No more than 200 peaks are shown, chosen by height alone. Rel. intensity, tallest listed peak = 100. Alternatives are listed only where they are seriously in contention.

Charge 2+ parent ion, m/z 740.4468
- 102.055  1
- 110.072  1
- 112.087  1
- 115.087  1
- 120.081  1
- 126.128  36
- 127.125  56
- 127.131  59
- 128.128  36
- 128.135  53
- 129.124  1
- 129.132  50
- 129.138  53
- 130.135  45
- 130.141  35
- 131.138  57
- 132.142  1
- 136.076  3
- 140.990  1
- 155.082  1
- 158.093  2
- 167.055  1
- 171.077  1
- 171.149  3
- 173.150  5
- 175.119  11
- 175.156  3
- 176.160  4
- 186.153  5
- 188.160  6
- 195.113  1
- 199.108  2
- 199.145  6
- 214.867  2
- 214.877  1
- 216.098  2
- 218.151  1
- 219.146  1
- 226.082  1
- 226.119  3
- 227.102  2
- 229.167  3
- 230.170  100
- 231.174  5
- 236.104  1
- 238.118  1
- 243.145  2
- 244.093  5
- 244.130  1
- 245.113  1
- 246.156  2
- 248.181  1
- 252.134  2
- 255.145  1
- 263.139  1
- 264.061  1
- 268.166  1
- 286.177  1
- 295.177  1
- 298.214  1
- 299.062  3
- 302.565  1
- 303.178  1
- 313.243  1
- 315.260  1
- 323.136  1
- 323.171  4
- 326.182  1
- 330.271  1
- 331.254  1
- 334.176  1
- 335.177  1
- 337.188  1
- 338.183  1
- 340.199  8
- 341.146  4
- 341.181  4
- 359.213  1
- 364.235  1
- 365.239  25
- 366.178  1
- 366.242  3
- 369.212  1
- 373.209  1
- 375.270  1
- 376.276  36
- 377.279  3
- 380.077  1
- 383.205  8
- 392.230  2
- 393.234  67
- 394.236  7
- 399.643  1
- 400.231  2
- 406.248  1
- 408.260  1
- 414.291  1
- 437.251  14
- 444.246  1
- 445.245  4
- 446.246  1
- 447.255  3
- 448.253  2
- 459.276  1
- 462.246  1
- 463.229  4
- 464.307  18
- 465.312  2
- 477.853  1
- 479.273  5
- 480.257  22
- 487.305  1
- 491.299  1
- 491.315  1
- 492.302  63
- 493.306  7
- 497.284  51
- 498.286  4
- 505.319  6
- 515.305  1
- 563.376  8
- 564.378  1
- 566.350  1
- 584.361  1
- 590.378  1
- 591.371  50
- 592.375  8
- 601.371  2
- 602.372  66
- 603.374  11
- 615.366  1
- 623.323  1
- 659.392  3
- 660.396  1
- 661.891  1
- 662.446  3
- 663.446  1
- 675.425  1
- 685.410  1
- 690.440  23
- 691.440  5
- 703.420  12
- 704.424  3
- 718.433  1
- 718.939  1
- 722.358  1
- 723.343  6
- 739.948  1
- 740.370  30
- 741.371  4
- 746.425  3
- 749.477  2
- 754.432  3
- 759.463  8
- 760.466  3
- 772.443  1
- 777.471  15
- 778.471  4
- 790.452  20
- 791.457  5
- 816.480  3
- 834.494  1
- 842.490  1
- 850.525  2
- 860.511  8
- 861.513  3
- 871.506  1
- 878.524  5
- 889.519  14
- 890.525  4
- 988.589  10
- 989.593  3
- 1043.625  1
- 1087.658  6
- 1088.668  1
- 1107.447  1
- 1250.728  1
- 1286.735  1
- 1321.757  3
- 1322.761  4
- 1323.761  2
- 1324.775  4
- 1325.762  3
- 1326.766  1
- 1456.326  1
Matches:
#1 [TMT6plex]-YVVVSTPEK[TMT6plex] - 0.99
Modified residues: a TMT 6/10/11-plex tag on the N-terminus and a TMT 6/10/11-plex tag on K9 | Calculated monoisotopic mass: 1478.8750 Da | Mass error: +2.7 ppm | Explained intensity: 78% | Source protein: Basigin (Bsg, P18572) | Taxon: Mus musculus
Peak assignments:
* 102.055 = immonium E
* 126.128 = reporter
* 127.125 = reporter
* 127.131 = reporter
* 128.128 = reporter
* 128.135 = reporter
* 129.132 = reporter
* 129.138 = reporter
* 130.135 = reporter
* 130.141 = reporter
* 131.138 = reporter
* 132.142 = reporter iso1
* 136.076 = immonium Y
* 171.149 = int. VV-CO
* 199.108 = int. TP
* 199.145 = int. VV
* 227.102 = int. PE
* 230.170 = cleaved tag
* 231.174 = cleaved tag iso1
* 268.166 = int. VVS-H2O
* 286.177 = int. VVS
* 298.214 = int. VVV
* 365.239 = a1+
* 366.242 = a1+ iso1
* 376.276 = y1+
* 377.279 = y1+ iso1
* 393.234 = b1+
* 394.236 = b1+ iso1
* 464.307 = a2+
* 465.312 = a2+ iso1
* 487.305 = y2-H2O+
* 492.302 = b2+
* 493.306 = b2+ iso1
* 505.319 = y2+
* 563.376 = a3+
* 564.378 = a3+ iso1
* 584.361 = y3-H2O+
* 591.371 = b3+
* 592.375 = b3+ iso1
* 602.372 = y3+
* 603.374 = y3+ iso1
* 662.446 = a4+
* 663.446 = a4+ iso1
* 685.410 = y4-H2O+
* 690.440 = b4+
* 691.440 = b4+ iso1
* 703.420 = y4+
* 704.424 = y4+ iso1
* 749.477 = a5+
* 759.463 = b5-H2O+
* 760.466 = b5-H2O+ iso1
* 772.443 = y5-H2O+
* 777.471 = b5+
* 778.471 = b5+ iso1
* 790.452 = y5+
* 791.457 = y5+ iso1
* 850.525 = a6+
* 860.511 = b6-H2O+
* 861.513 = b6-H2O+ iso1
* 871.506 = y6-H2O+
* 878.524 = b6+
* 889.519 = y6+
* 890.525 = y6+ iso1
* 988.589 = y7+
* 989.593 = y7+ iso1
* 1087.658 = y8+
* 1088.668 = y8+ iso1

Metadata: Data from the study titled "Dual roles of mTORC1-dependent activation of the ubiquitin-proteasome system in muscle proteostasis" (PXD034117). Sample from Mus musculus. Recorded for this sample: material: skeletal muscle. The peptides result from digestion with trypsin. Data were collected on Q Exactive HF.